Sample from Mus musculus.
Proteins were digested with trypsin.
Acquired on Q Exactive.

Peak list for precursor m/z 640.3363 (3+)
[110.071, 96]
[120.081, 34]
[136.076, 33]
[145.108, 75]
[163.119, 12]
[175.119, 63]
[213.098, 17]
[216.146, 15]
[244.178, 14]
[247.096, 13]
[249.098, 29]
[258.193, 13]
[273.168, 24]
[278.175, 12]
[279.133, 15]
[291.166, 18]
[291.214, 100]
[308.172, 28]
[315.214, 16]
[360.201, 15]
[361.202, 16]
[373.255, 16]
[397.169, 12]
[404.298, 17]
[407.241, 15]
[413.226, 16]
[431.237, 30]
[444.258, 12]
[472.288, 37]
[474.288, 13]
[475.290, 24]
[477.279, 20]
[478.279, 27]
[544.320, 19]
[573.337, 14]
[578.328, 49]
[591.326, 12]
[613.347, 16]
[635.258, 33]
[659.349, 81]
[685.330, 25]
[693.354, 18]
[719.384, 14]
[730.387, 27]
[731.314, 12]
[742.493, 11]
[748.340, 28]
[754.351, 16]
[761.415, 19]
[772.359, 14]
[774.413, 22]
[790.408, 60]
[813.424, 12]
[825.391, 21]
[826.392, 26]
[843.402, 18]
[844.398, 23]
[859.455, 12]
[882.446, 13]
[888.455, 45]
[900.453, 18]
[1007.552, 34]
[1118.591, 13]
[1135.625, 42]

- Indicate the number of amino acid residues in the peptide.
  It has 18 residues.

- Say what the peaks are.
  175.119 y(1) +R
472.288 y(4) +PLS
573.337 y(5) +T
774.413 y(7) +NS
888.455 y(8) +N
216.146 b(1) +[iTRAQ4plex]-A
273.168 b(2) +G
431.237 b(4) +AS
544.320 b(5) +I
659.349 b(6) +D
730.387 b(7) +A
413.226 b(4)-H2O
813.424 b(8)-H2O
900.453 b(9)-H2O
145.108 cleaved tag

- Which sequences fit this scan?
  #1 [iTRAQ4plex]-AGASIDATSINNSTPLSR: confident

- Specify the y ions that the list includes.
  y1, y4, y5, y7 and y8.

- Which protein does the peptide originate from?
  Ankyrin repeat and EF-hand domain-containing protein 1 (Ankef1, Q9D2J7), residues 580 to 597.